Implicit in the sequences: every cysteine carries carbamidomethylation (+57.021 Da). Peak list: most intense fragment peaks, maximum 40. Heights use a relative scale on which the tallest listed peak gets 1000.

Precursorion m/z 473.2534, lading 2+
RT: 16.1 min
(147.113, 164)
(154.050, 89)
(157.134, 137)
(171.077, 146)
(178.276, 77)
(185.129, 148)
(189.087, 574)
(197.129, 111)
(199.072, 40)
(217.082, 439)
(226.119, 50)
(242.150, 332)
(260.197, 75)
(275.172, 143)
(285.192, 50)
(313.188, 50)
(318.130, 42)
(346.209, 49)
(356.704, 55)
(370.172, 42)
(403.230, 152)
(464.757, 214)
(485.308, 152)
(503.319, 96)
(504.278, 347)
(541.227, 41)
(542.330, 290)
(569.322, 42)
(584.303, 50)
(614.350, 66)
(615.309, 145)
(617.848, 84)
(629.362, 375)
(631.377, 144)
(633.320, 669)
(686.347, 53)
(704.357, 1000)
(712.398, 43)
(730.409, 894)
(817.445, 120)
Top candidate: GALAETGAGAK
How sure: 0.99
Modified residues: none
Formula: C39H68N12O15
Monoisotopic mass: 944.4927 Da
Intensity explained: 46%
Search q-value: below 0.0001
Measured neutral mass: 944.492 Da
Interpreted peaks: {"y1": 147.113, "AL-CO internal": 157.134, "AL internal": 185.129, "b3": 242.150, "y3": 275.172, "a4": 285.192, "b4": 313.188, "y4": 346.209, "y5": 403.230, "y6": 504.278, "y7-H2O": 615.309, "y7": 633.320, "y8-H2O": 686.347, "y8": 704.357, "y9": 817.445}
Apparently also in the isolation window: SETSGPQIK, charge 2, m/z 473.75; its peaks: b2 217.082, y2 260.197, b3 318.130, y4 485.308, y5 542.330, y6 629.362, y7 730.409

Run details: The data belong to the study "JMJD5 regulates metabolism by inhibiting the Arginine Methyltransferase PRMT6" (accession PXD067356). The study's record names Homo sapiens and Mus musculus. Experimental condition: genotype: JMJD5 catalytically dead mutant. The digesting enzyme was trypsin. Recorded with HCD fragmentation (instrument: Orbitrap Fusion Lumos).